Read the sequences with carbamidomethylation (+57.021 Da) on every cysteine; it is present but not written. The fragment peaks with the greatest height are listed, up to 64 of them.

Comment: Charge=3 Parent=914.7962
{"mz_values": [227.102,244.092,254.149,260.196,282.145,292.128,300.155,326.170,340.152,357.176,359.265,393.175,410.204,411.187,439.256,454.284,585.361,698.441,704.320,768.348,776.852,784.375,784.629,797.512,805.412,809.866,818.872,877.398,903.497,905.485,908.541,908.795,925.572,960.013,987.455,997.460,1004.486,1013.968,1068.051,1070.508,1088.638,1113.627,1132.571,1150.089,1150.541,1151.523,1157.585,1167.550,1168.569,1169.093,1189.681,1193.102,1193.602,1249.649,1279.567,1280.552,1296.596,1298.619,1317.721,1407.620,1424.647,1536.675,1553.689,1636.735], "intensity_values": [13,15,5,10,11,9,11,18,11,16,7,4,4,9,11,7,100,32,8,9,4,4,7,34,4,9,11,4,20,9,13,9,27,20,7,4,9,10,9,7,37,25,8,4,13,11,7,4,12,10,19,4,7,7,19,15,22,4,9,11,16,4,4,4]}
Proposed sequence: QDLAYERQYEQQTYQVIPEVIK picked at isotope +1
How sure: 0.90
Modified residues: none
Calculated monoisotopic mass: 2740.3708 Da
Bond coverage: 15 of 21
Species: Homo sapiens
Residues whose order the peaks leave open: Q1-D2, Y5-Q8, P18-E19, I21-K22
Explained peaks: 260.196 y2, 359.265 y3, 585.361 y5, 698.441 y6, 797.512 y7, 925.572 y8, 1088.638 y9, 1189.681 y10, 1317.721 y11, 1157.585 y18++, 1193.102 y19++, 1249.649 y20++, 244.092 b2, 357.176 b3, 1004.486 b8, 1167.550 b9, 1296.596 b10, 1424.647 b11, 776.852 b12++, 908.541 y8-NH3, 454.284 y8-H2O++, 340.152 b3-NH3, 410.204 b4-H2O, 411.187 b4-NH3, 987.455 b8-NH3, 1279.567 b10-NH3, 1407.620 b11-NH3, 704.320 b11-NH3++, 768.348 b12-NH3++, 1636.735 b13-NH3, 818.872 b13-NH3++, 1013.968 b16-NH3++, 1070.508 b17-NH3++, 908.795 precursor-NH3+++, 227.102 int. PE, 292.128 int. QY, 300.155 int. DLA, 326.170 int. PEV, 393.175 int. QTY, 439.256 int. VIPE, 1193.602 y19++ isotope

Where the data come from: The sample was obtained from Homo sapiens. Protease used: trypsin. Fragmentation | HCD.